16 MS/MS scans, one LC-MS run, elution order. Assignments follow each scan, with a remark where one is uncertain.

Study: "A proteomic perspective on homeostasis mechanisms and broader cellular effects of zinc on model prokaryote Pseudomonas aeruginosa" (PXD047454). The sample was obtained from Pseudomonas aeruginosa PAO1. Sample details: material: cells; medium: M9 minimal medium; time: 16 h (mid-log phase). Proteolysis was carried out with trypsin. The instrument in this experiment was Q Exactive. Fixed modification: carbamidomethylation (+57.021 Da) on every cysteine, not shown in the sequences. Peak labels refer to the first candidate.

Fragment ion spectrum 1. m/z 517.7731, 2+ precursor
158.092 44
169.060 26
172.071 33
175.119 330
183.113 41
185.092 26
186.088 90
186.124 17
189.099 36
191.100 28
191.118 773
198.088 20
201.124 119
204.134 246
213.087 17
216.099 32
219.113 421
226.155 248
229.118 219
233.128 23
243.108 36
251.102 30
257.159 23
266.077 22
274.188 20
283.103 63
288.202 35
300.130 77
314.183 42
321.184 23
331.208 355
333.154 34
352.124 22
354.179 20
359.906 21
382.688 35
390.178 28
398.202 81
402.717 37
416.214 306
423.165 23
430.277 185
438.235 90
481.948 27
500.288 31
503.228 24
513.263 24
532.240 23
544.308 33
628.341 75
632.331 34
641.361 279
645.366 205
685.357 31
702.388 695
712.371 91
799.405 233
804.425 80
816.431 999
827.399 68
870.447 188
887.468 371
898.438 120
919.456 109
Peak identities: y1-17 158.092, int NG 172.071, y1 175.119, int AN 186.088, a2 191.118, int QS-18 198.088, int QS 216.099, b2 219.113, int ANG 243.108, y2-17 257.159, y2 274.188, int NGQ 300.130, y3-17 314.183, y3 331.208, b3 333.154, b4 390.178, y4 430.277, y6-17 628.341, y6 645.366, y7-17 685.357, y7 702.388, y8-17 799.405, y8 816.431, y9-17 870.447, y9 887.468
Matches:
1. FANGQSVGVR - very high
Molecular formula: C44H71N15O14
Cleavages seen: 8 of 9
Taxon: Pseudomonas aeruginosa
Measured neutral mass: 1033.532 Da
Probable co-eluting peptide: IDYPKPDGK (2+, m/z 516.77): y2 204.134, b2 229.118, y4 416.214, y5 544.308, y6 641.361, y7 804.425, y8 919.456

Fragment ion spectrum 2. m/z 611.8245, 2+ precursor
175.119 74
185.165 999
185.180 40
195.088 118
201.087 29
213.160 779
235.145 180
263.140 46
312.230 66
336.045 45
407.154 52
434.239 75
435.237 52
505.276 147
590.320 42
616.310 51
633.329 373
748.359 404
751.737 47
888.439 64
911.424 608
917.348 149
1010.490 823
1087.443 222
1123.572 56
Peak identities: y1 175.119, a2 185.165, b2 213.160, int VY-28 235.145, int VY 263.140, b3 312.230, int YDQ 407.154, y4 434.239, y5 505.276, b5 590.320, y6-17 616.310, y6 633.329, y7 748.359, y8 911.424, y9 1010.490, y10 1123.572
Matches:
1. VIVYDQAGTTR - very high
Molecular formula: C53H87N15O18
Cleavages seen: 8 of 10
Taxon: Pseudomonas aeruginosa
Measured neutral mass: 1221.634 Da

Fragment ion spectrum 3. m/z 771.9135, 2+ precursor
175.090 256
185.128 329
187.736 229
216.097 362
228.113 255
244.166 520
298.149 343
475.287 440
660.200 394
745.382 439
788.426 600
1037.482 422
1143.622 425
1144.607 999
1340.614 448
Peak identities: b2 185.128, int ASG 216.097, a3 244.166, y5 475.287, y8 788.426, y12 1143.622
Matches:
1. LASQGAQVNQASGALK - high
Molecular formula: C64H111N21O23
Cleavages seen: 4 of 15
Taxon: Pseudomonas aeruginosa
Measured neutral mass: 1541.812 Da

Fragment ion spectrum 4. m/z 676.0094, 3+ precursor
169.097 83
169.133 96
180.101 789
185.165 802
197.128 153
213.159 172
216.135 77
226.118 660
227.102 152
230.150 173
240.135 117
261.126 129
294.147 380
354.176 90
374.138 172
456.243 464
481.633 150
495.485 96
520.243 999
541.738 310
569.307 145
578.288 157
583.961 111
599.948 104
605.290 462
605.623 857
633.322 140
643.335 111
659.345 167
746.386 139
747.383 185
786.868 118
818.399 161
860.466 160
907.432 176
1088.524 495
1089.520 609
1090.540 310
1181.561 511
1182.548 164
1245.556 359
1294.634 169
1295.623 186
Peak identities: a2 185.165, b2 213.159, y2-64 230.150, y2 294.147, int PQQ 354.176, int PEM(ox) 374.138, y4-64 456.243, y4 520.243, y16^3+ 605.290, y16^3+ 13C 605.623, y5 633.322, y16^2+ 907.432, y11-64 1181.561, y11 1245.556, b12 1294.634
Matches:
1. VLPQQSKPGEDDVLPEM(ox)K - high
Molecular formula: C87H144N22O31S
Cleavages seen: 6 of 17
Taxon: Pseudomonas aeruginosa
Measured neutral mass: 2025.006 Da

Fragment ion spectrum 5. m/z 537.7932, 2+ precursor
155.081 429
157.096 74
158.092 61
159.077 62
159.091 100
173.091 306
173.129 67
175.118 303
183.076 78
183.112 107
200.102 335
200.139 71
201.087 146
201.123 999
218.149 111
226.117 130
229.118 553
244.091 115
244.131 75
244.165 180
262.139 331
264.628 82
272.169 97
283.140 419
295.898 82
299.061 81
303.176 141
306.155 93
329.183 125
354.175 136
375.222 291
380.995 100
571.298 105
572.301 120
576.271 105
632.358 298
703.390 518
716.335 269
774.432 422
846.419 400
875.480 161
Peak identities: b3 200.102, y2-18 244.131, y2 262.139, b4-18 283.140, int AGSL 329.183, b5-18 354.175, y3 375.222, y6 632.358, y7 703.390, y8 774.432, y9 875.480
Matches:
1. GAATAAGSLLDK - very high
Molecular formula: C45H79N13O17
Cleavages seen: 6 of 11
Taxon: Pseudomonas aeruginosa
Measured neutral mass: 1073.572 Da

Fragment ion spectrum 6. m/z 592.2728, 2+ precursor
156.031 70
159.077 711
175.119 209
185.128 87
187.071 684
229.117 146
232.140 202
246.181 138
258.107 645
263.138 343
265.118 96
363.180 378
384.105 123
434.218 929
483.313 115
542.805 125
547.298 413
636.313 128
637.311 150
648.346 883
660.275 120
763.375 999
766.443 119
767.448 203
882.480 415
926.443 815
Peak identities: int GE-28 159.077, y1 175.119, int LA 185.128, int GE 187.071, y2 232.140, b3 258.107, y3 363.180, y4 434.218, y5 547.298, y6 648.346, y7 763.375, y8 926.443
Matches:
1. AGEYDTLAMGR - very high
Molecular formula: C49H78N14O18S
Cleavages seen: 8 of 10
Taxon: Pseudomonas aeruginosa
Measured neutral mass: 1182.531 Da

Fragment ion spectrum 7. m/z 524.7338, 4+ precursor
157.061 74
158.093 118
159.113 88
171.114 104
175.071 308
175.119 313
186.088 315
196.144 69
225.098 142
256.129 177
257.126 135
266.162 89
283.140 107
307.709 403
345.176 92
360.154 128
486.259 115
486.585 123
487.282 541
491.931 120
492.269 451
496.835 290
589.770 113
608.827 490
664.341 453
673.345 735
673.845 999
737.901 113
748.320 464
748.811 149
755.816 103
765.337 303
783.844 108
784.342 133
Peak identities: b2-18 157.061, b2 175.071, b3-18 256.129, y2-18 266.162, b4 345.176, y9^2+ 589.770, y12^2+ 748.320, y6 765.337, y13^2+ 783.844, y13^2+ 13C 784.342
Matches:
1. SSVANAADSDHYICSFSHK - high
Molecular formula: C88H130N26O32S
Cleavages seen: 6 of 18
Taxon: Pseudomonas aeruginosa
Measured neutral mass: 2094.906 Da

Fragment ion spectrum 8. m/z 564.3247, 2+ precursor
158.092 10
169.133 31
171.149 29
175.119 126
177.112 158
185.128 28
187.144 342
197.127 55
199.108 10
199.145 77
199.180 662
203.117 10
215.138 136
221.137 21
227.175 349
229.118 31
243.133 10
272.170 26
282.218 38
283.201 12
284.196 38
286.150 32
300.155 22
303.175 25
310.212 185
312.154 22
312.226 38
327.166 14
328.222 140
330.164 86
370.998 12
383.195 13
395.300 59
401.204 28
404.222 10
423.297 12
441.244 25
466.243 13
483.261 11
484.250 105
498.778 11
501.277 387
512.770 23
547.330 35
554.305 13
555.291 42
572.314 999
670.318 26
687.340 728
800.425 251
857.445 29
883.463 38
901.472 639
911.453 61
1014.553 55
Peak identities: y1-17 158.092, y1 175.119, int LT-28 187.144, int LT-18 197.127, int PT 199.108, a2 199.180, int LT 215.138, b2 227.175, int LD 229.118, y2-17 286.150, int LDA 300.155, y2 303.175, b3-18 310.212, int TLD-18 312.154, int PTQ 327.166, b3 328.222, int TLD 330.164, int TLDA 401.204, y3 404.222, b4-18 423.297, y4-17 484.250, y9-18^2+ 498.778, y4 501.277, y5-18 554.305, y5-17 555.291, y5 572.314, y6-17 670.318, y6 687.340, y7 800.425, y8-18 883.463, y8 901.472, y9 1014.553
Matches:
1. LLTLDAPTQR - very high
Molecular formula: C49H86N14O16
Cleavages seen: 9 of 9
Taxon: Pseudomonas aeruginosa
Measured neutral mass: 1126.635 Da

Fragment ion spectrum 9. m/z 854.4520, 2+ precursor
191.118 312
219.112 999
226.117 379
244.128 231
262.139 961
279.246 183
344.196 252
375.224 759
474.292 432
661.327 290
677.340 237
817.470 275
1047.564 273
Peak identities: a2 191.118, b2 219.112, y2-18 244.128, y2 262.139, int PFV 344.196, y3 375.224, y4 474.292, b6 661.327, y7 817.470, y9 1047.564
Matches:
1. AFADKQETPFVVIDK - high
Molecular formula: C79H122N18O24
Cleavages seen: 6 of 14
Taxon: Pseudomonas aeruginosa
Measured neutral mass: 1706.889 Da

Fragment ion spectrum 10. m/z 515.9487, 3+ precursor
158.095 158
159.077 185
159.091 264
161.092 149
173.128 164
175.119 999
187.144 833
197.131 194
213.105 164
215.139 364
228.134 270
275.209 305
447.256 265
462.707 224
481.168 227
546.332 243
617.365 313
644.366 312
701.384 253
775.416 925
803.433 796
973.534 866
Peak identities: a2 187.144, b2-18 197.131, b2 215.139, int LN 228.134, y2 275.209, y4 447.256, y5 546.332, y6 617.365, y8 803.433, y10 973.534
Matches:
1. ITLNMGLGEAVGDKK - very high
Molecular formula: C66H116N18O22S
Cleavages seen: 7 of 14
Taxon: Pseudomonas aeruginosa
Measured neutral mass: 1544.824 Da

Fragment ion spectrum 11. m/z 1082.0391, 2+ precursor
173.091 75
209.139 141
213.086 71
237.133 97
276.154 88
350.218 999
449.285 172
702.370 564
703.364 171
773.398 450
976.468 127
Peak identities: int HV-28 209.139, int PD 213.086, int HV 237.133, y2 276.154, b3 350.218, b4 449.285, y6 702.370, y7 773.398
Matches:
1. VLHVYNWSDYIAPDTLEK - high
Molecular formula: C101H147N23O30
Cleavages seen: 5 of 17
Taxon: Pseudomonas aeruginosa
Measured neutral mass: 2162.064 Da

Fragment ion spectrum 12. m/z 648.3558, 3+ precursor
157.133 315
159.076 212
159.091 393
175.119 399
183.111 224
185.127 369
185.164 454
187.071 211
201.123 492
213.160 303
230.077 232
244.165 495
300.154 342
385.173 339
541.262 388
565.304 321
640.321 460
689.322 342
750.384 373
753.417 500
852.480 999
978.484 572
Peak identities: a2 185.164, b2 213.160, int LAD 300.154, int PTGE 385.173, y5 565.304, b8 753.417, b9 852.480, y9 978.484
Matches:
1. LVGPTGEVVLADINASM(ox)LK - high
Molecular formula: C85H147N21O28S
Cleavages seen: 5 of 18
Taxon: Pseudomonas aeruginosa
Measured neutral mass: 1942.046 Da

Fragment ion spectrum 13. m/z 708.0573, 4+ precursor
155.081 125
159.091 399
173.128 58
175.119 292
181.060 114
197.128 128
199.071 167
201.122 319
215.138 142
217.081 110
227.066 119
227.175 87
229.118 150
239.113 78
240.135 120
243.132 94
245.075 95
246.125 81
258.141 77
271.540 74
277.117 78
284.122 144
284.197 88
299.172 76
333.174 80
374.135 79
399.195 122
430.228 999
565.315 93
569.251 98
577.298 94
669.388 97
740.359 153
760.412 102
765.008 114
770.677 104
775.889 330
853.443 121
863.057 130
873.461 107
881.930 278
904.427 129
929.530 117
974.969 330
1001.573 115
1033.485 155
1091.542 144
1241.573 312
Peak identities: immonium W 159.091, a2 217.081, b2-18 227.066, b2 245.075, y2-18 258.141, int PGE 284.122, y3 333.174, b3-18 374.135, y4 430.228, y5 577.298, y6 740.359, y12^2+ 775.889, y7 853.443, y9 1091.542
Matches:
1. EDFEERDDENWLCHTLYFPGEK - high
Molecular formula: C125H173N31O43S
Cleavages seen: 8 of 21
Taxon: Pseudomonas aeruginosa
Measured neutral mass: 2828.200 Da

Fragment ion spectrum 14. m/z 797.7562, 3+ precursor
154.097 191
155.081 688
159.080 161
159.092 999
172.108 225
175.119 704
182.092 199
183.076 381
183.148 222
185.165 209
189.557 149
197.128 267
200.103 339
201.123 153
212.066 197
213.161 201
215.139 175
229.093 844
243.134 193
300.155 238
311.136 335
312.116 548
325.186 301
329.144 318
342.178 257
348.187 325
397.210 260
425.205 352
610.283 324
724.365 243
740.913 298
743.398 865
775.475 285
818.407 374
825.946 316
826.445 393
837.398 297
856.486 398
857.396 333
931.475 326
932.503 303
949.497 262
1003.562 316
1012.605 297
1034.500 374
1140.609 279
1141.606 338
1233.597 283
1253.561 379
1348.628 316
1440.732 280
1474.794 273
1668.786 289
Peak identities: int GP 155.081, immonium W 159.092, a2 172.108, b2-18 182.092, b2-17 183.076, b2 200.103, int EL-28 215.139, int EL 243.134, int LAD 300.155, b3-18 311.136, b3-17 312.116, int PLN 325.186, b3 329.144, y3 348.187, int ADLP 397.210, b4-17 425.205, b6-18 610.283, y7 743.398, y14^2+ 825.946, y14^2+ 13C 826.445, y8 856.486, y16-17^2+ 931.475, b17-18^2+ 949.497, y9 1003.562, y10 1140.609, y10 13C 1141.606, y12 1440.732
Matches:
1. QAELADLPLNWHFIGPIQSNK - high
Molecular formula: C110H167N29O31
Cleavages seen: 9 of 20
Taxon: Pseudomonas aeruginosa
Measured neutral mass: 2390.247 Da

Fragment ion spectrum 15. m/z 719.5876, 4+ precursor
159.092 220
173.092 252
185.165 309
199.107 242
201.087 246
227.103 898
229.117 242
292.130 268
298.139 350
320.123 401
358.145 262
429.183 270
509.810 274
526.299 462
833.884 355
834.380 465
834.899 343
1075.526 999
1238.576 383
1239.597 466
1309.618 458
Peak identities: int AGY 292.130, int APE 298.139, int PEM 358.145, int APEM 429.183, y4 526.299, y13^2+ 833.884, y13^2+ 13C 834.380, y8 1075.526, y10 1309.618
Matches:
1. AGFETLVEAGYAPEMAYFECLHELK - low
Measured neutral mass: 2874.321 Da

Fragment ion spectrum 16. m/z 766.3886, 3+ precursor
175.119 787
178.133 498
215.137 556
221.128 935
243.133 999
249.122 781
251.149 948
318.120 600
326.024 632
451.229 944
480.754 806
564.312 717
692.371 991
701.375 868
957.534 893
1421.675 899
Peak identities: y1 175.119, int IE-28 215.137, int IE 243.133, b2 251.149, b4 451.229, y4 564.312, b6 692.371, y5 701.375, y12 1421.675
Matches:
1. HIEAQILADSFGNTVHLFER - high
Molecular formula: C103H157N29O31
Cleavages seen: 7 of 19
Taxon: Pseudomonas aeruginosa
Measured neutral mass: 2296.144 Da